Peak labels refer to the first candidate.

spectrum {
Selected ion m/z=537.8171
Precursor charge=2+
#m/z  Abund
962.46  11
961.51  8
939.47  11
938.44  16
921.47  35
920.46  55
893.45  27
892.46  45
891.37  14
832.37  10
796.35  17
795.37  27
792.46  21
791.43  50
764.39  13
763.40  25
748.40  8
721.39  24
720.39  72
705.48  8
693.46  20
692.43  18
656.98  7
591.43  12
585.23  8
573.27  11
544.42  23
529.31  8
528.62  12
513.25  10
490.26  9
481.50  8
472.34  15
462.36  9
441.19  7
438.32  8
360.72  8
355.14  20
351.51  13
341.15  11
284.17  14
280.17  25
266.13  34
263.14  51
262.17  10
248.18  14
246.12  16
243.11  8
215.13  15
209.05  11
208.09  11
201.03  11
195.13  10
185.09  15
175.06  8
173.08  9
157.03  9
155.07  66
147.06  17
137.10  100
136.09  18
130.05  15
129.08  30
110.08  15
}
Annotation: y1 +K[+8.0142] 155.07, y2 +E 284.17, y3 +A 355.14, y4++ +E 243.11, y5 +T 585.23, y7 +PL 795.37, y8 +R[+10.0083] 961.51, b2 +IR[+10.0083] 280.17, b4 +PL 490.26, b5 +T 591.43, b6 +E 720.39, b6++ 360.72, b7 +A 791.43, b8 +E 920.46, y1-H2O 137.10, y2-H2O 266.13, b2-H2O 262.17, b2-NH3 263.14, b5-H2O 573.27, a6 692.43, a7 763.40, b4-H2O or y8-H2O++ 472.34, precursor-H2O++ 528.62, b6 iso1 721.39, b7 iso1 792.46, y7 iso1 796.35, b8 iso1 921.47
Candidate: IR[+10.0083]PLTEAEK[+8.0142]
Est. probability: 99%
PTMs: a heavy SILAC label on R2 and a heavy SILAC label on K9
Theoretical neutral mass: 1073.6200 Da
Error: -0.3 ppm
Observed mass: 1073.620 Da

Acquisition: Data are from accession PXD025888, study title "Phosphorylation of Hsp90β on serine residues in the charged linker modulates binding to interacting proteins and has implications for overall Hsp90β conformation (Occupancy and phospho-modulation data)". The sample was sourced from Homo sapiens. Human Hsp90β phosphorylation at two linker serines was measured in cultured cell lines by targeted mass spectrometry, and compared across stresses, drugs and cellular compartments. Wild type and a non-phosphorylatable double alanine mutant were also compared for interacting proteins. The instrument was Orbitrap Fusion. Expect fragment mass errors of up to 0.5 m/z.